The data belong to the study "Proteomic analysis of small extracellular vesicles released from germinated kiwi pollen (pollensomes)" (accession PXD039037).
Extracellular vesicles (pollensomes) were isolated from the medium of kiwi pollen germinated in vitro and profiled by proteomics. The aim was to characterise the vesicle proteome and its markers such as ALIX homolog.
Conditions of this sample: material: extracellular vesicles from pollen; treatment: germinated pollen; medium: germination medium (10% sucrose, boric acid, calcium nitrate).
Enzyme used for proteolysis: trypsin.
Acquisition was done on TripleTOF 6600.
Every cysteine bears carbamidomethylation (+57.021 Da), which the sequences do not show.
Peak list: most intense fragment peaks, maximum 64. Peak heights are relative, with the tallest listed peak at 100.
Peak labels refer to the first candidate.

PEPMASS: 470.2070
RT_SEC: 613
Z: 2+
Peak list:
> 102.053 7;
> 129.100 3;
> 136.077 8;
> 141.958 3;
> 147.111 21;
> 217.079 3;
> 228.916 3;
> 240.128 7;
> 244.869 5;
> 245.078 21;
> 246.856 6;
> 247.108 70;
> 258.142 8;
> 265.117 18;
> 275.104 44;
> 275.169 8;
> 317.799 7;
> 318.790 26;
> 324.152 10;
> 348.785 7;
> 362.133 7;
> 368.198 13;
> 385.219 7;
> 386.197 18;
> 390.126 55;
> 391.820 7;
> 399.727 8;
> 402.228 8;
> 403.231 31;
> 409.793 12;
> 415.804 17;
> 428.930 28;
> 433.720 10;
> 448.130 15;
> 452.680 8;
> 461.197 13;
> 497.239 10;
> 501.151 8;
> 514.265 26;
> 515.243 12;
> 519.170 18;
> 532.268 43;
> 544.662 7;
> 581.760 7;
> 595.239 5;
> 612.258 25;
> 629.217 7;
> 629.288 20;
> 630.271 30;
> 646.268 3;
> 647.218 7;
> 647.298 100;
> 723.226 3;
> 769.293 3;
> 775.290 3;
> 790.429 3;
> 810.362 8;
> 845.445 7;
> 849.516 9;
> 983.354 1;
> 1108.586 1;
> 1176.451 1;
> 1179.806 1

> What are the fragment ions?
y1: 147.111
y2: 275.169
y3: 403.231
y4: 532.268
y5: 647.298
y5^2: 324.152
y6: 810.362
y2-NH3: 258.142
y3-H2O: 385.219
y3-NH3: 386.197
y4-H2O: 514.265
y4-NH3: 515.243
y5-H2O: 629.288
y5-NH3: 630.271
b2-H2O: 275.104
b3-H2O: 390.126
b4-H2O: 519.170
b6-H2O: 775.290
a2: 265.117
parent-H2O^2: 461.197
int. DE: 245.078
immonium Y: 136.077

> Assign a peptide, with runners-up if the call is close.
EYDEQQK
Probability correct: 99%

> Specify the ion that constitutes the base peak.
Identity of m/z 647.298: y5 - the last 5 residues (DEQQK), charge 1+.

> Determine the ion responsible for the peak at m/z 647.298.
The ion observed at m/z 647.298 is y5. It represents the last 5 residues (DEQQK), charge 1+.

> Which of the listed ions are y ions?
y1, y2, y3, y4, y5 and y6.

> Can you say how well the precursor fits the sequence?
The calculated value is m/z 470.2063, and the resulting error is +1.4 ppm.